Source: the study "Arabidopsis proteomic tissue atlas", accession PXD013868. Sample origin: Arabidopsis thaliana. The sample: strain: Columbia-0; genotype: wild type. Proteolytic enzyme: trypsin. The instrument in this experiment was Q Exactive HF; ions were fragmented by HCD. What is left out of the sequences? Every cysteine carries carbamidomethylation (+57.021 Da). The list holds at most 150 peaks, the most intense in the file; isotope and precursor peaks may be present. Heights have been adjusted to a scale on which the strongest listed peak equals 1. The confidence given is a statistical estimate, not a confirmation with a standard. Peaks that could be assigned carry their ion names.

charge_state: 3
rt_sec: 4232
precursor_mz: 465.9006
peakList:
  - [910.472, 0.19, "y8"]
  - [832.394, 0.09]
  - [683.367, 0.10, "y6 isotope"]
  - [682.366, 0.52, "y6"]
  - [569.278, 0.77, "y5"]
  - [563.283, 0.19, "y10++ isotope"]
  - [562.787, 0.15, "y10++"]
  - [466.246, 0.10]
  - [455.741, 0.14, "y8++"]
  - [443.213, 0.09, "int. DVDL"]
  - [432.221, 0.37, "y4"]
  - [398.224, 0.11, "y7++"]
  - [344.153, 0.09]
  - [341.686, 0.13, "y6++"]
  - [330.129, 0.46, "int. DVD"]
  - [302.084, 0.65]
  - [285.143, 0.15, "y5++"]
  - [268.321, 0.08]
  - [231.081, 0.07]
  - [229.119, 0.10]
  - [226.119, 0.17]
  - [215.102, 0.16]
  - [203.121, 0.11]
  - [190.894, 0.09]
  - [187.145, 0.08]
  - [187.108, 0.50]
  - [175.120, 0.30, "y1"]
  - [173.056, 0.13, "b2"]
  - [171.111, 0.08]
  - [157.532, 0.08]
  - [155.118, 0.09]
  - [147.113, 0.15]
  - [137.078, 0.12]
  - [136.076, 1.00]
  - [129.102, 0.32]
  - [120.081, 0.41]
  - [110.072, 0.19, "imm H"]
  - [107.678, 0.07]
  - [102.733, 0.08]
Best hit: DGVDVDLLHDAAR
Confidence in the match: 99%
Chemical formula: C58H94N18O22 | Explained intensity: 46% | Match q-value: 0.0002 | Protein's organism: Arabidopsis thaliana | Precursor neutral mass: 1394.680 Da | Residues whose order the peaks leave open: D1-G2, D4-V5, D10-A12